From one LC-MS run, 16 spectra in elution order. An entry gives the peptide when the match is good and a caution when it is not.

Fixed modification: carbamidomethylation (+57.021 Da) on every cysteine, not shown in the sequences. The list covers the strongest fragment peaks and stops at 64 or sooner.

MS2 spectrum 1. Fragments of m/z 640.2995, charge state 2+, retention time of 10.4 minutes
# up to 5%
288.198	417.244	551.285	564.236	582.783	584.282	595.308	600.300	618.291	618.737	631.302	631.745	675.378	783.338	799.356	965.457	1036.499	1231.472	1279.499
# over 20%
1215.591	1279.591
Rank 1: DRDTM[Oxidation]IDELR
Est. probability: 90%
Alternative assignments: nothing close
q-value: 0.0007
Marked peaks:
precursor	1279.591
y9++	582.783
precursor-H2O++	631.302
y2	288.198
b7-CH4SO	799.356
y3	417.244

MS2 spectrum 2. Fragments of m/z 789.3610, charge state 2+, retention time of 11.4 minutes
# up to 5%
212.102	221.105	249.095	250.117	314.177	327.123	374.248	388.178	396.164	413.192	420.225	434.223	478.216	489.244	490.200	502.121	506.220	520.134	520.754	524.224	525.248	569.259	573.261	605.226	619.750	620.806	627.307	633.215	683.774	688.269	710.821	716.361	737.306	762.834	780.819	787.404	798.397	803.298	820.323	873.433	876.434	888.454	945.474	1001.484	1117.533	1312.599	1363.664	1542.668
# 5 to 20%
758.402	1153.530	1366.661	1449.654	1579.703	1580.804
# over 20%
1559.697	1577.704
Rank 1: QHFYEDPNLEASK
Est. probability: 90%
Alternative assignments: nothing close
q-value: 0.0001
Marked peaks:
y7	758.402
y12	1449.654
b6	820.323
b3-NH3	396.164
b2-NH3	249.095
b5-NH3	688.269
y8	873.433
b6-NH3	803.298
b3	413.192
y11	1312.599
y4	434.223

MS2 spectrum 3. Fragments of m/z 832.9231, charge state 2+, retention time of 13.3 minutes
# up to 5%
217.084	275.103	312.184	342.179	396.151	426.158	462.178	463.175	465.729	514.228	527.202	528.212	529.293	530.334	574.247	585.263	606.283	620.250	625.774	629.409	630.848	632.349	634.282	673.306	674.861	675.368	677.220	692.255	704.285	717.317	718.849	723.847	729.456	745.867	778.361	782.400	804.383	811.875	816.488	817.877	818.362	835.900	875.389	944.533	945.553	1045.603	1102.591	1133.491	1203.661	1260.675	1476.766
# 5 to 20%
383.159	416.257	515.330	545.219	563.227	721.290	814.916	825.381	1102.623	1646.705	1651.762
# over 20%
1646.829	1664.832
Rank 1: TSESGTGTQSTIVQLR
Est. probability: 99%
Alternative assignments: nothing close
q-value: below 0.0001
Marked peaks:
precursor	1664.832
y4	515.330
b8	721.290
y3	416.257
b6-H2O	545.219
y10	1102.623
b6	563.227
y7	816.488
y14	1476.766
y6	729.456
b7	620.250
y12++	630.848
y15++	782.400
b12-NH3	1133.491
y8	944.533
y11	1203.661
b5	462.178
y9	1045.603
y12	1260.675

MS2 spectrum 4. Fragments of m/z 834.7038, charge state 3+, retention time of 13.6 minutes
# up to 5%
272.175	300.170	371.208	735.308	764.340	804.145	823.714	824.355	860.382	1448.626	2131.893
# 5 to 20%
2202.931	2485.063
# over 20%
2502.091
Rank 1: WIAYSFENHHYTSTTNNDSSK
Est. probability: 60%
Alternative assignments: nothing close
Marked peaks:
precursor	2502.091
y19	2202.931
y18	2131.893
a2	272.175
b11	1448.626
b2	300.170
b3	371.208
b14-H2O++	860.382

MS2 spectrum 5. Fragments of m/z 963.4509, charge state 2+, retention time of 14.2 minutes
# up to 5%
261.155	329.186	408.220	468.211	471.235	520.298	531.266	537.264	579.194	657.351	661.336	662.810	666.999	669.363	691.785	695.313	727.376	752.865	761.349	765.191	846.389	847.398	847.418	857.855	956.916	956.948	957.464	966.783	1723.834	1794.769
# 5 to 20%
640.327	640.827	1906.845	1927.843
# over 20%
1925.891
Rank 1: SNNGNHESLWIHEFNK
Est. probability: 60%
Alternative assignments: nothing close
Marked peaks:
precursor	1925.891
y4	537.264
y3	408.220
b9-H2O++	468.211
y2	261.155
b12++	695.313

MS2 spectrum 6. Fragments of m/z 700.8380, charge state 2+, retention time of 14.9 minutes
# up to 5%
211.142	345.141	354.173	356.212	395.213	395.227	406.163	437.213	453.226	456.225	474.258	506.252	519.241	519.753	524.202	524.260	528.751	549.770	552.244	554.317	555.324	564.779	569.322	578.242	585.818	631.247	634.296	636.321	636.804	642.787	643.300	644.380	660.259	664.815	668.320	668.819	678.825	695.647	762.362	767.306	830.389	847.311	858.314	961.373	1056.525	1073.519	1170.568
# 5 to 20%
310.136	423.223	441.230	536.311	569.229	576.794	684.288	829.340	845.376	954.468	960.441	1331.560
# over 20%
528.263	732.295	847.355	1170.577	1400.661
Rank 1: ETPLLYNDTHTP
Est. probability: 99%
Alternative assignments: nothing close
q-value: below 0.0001
Marked peaks:
y10	1170.577
precursor	1400.661
y7	847.355
y9-H2O++	528.263
y6	684.288
y8	960.441
b4-H2O	423.223
y10-H2O++	576.794
b3-H2O	310.136
b5-H2O	536.311
y7-H2O	829.340
b4	441.230
y9-NH3++	528.751
b5	554.317
y9	1073.519
y4-H2O	437.213
y5-H2O	552.244
b11-H2O++	634.296
b11++	643.300
y11++	636.321
int PL	211.142
y3	354.173

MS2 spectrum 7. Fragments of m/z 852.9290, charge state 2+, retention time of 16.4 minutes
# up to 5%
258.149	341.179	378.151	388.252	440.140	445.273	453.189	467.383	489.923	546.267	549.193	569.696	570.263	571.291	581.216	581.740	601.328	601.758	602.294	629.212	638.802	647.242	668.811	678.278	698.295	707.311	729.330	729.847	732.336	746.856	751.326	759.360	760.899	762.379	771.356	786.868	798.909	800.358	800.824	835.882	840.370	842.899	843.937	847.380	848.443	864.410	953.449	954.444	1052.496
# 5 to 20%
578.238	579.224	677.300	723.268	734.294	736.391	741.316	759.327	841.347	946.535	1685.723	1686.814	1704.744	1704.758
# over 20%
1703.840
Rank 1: EGSSNGGGLPLYQGLQK
Est. probability: 90%
Alternative assignments: nothing close
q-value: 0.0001
Marked peaks:
y8	946.535
b9	759.327
y6	736.391
b9-H2O	741.316
b8-NH3	629.212
y4	445.273
y3	388.252

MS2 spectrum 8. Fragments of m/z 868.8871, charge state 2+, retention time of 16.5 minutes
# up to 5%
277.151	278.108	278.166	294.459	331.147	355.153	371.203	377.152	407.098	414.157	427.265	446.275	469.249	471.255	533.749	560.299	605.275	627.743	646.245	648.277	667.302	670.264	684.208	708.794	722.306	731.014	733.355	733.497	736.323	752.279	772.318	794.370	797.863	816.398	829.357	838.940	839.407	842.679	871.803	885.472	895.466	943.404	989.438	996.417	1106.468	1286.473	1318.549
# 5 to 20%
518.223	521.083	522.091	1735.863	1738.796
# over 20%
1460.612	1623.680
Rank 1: IYPEQYNYMCDIK
Est. probability: 90%
Alternative assignments: nothing close
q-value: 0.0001
Marked peaks:
y11	1460.612
y12	1623.680
y4-NH3	518.223
y8	1106.468
b6	794.370
y7	943.404
y6	829.357
y11-NH3++	722.306
b2	277.151
y5-H2O	648.277

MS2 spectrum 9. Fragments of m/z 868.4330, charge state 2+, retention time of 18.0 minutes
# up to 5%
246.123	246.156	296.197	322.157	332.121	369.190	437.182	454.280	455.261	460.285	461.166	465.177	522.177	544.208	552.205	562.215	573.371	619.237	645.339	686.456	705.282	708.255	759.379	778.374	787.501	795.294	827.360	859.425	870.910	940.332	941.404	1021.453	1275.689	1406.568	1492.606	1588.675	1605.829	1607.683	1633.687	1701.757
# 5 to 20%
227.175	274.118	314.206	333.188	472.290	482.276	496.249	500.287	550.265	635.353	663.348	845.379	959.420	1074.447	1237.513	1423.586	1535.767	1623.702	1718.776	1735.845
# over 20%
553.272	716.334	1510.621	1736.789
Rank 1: AEMETGSDQTILTLAR
Est. probability: 90%
Alternative assignments: nothing close
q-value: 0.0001
Marked peaks:
precursor	1735.845
y14	1535.767
y5	573.371
y2	246.156
b5	562.215
precursor-H2O++	859.425
y7	787.501
b4	461.166
y6	686.456
y12	1275.689
b5-H2O	544.208
y4	460.285
b6	619.237
y14-H2O++	759.379

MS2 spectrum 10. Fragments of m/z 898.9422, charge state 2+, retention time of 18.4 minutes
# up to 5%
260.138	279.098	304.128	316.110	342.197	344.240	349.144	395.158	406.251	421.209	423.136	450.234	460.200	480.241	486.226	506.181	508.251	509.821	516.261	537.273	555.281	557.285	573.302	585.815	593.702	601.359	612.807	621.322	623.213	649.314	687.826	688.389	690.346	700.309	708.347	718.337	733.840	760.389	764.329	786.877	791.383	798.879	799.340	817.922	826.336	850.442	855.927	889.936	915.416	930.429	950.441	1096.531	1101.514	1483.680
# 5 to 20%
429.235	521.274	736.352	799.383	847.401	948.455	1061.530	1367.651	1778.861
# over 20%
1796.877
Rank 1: SLIDSGYLTYYDMKK
Est. probability: 99%
Alternative assignments: nothing close
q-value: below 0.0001
Marked peaks:
precursor	1796.877
y7	948.455
y4	521.274
y6	847.401
b7	736.352
b4	429.235
y8	1061.530
y12	1483.680
b5	516.261
precursor-H2O++	889.936
y3	406.251
y13++	798.879
b7-H2O	718.337
int SGYL	421.209
y7-H2O	930.429
y12-NH3++	733.840
b6-H2O	555.281
y9++	612.807

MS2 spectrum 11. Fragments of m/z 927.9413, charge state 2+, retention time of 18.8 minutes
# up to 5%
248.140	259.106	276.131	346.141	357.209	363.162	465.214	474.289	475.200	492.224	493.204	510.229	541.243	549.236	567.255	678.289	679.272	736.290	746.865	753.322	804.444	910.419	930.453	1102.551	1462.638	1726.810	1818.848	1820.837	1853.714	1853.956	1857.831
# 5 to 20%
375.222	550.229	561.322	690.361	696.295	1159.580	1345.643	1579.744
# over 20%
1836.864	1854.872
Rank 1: QFSFGEGPDSIESVEVK
Est. probability: 99%
Alternative assignments: nothing close
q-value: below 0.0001
Marked peaks:
precursor	1854.872
y5	561.322
y11	1159.580
y6	690.361
y3	375.222
b6	696.295
y13	1345.643
y15	1579.744
b5-NH3	550.229
b6-NH3	679.272
b3-NH3	346.141
b3	363.162
y10	1102.551
b5	567.255
y16	1726.810
y14++	746.865
b6-H2O	678.289
b2	276.131
b4	510.229
b4-NH3	493.204
b7-NH3	736.290
b2-NH3	259.106
b4-H2O	492.224
b5-H2O	549.236
y3-H2O	357.209
a2	248.140
b14-H2O	1462.638
b7	753.322
y4	474.289

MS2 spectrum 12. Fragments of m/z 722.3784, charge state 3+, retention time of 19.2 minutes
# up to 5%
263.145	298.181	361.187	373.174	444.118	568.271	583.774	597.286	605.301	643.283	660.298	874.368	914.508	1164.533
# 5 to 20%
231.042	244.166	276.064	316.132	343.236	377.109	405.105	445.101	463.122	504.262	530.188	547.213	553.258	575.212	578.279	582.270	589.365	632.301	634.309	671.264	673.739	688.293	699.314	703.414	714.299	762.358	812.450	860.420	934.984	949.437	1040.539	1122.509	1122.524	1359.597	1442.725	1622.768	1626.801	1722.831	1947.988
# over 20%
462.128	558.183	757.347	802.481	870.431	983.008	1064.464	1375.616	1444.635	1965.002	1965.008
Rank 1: SLPAGIHEQTDDVVNFVVPK
Est. probability: 90%
Alternative assignments: nothing close
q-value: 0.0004
Marked peaks:
y18	1965.008
y18++	983.008
y7	802.481
y2	244.166
y6	703.414
y14	1626.801
y5	589.365
y3	343.236
y18-NH3	1947.988
int VNF	361.187
int PAGIHE	605.301
b3	298.181

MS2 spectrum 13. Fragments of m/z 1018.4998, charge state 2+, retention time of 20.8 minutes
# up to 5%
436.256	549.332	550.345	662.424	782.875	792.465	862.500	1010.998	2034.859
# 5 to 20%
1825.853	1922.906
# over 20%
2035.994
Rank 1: LPPQIIEAFGGAESSNYDK
Est. probability: 90%
Alternative assignments: nothing close
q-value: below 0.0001
Marked peaks:
precursor	2035.994
y17	1825.853
y18	1922.906
b6	662.424
b4	436.256
b5	549.332
b8	862.500

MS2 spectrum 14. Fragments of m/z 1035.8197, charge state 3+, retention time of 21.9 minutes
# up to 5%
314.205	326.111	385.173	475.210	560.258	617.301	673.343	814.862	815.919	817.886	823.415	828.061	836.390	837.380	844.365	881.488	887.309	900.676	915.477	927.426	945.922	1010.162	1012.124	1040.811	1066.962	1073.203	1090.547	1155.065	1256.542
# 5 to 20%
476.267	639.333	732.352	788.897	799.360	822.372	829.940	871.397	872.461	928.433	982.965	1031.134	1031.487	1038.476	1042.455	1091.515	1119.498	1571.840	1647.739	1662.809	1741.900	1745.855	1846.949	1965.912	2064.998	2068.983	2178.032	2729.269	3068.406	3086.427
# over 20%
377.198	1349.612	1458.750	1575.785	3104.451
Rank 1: IHNNDEIPADIILLSTSDTDGACYVETK via the M+1 peak
Est. probability: 90%
Alternative assignments: nothing close
Marked peaks:
precursor	3104.451
b13	1458.750
y3	377.198
b14	1571.840
y5	639.333
y6	799.360
b16-H2O	1741.900
y4	476.267
b17	1846.949
y17-NH3++	928.433
b10	1119.498
b20	2178.032
a10	1091.515
y9	1042.455
b15++	829.940
y16-H2O++	871.397
b10++	560.258
b12++	673.343
b17-NH3++	915.477
int LLS	314.205
b7	836.390
y8	927.426
y15-H2O++	814.862

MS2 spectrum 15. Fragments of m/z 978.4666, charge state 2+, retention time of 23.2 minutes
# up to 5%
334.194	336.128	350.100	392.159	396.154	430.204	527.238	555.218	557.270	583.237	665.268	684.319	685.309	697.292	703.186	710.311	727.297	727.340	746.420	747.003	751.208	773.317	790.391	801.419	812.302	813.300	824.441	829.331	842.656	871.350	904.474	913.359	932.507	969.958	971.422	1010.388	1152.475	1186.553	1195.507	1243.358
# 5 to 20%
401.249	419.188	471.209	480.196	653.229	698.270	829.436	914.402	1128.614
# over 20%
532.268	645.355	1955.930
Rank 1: MGFYTNNPTWVILDER
Est. probability: 90%
Alternative assignments: nothing close
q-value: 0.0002
Marked peaks:
precursor	1955.930
y4	532.268
y5	645.355
y9	1128.614
y3	419.188
precursor-NH3++	969.958
b10-NH3	1195.507

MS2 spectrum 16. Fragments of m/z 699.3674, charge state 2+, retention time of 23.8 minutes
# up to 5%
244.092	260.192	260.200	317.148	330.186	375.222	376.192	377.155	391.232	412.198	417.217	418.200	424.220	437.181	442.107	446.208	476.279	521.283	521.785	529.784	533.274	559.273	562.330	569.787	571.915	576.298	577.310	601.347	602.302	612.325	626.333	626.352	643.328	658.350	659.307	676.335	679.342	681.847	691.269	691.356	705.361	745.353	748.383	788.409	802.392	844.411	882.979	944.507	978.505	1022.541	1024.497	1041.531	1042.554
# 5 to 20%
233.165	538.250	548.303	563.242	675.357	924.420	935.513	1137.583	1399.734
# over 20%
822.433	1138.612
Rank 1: FLDSLFNSVDIK
Est. probability: 99%
Alternative assignments: nothing close
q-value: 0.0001
Marked peaks:
y7	822.433
y10	1137.583
y8	935.513
a2	233.165
y6	675.357
a5	548.303
b5	576.298
b3	376.192
y9	1022.541
b6-H2O	705.361
y6-NH3	658.350
y3	375.222
y2	260.200

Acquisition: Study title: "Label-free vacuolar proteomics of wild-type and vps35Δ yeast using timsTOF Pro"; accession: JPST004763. The sample was taken from Saccharomyces cerevisiae. The protein sample was treated with trypsin for digestion. MS used: timsTOF Pro.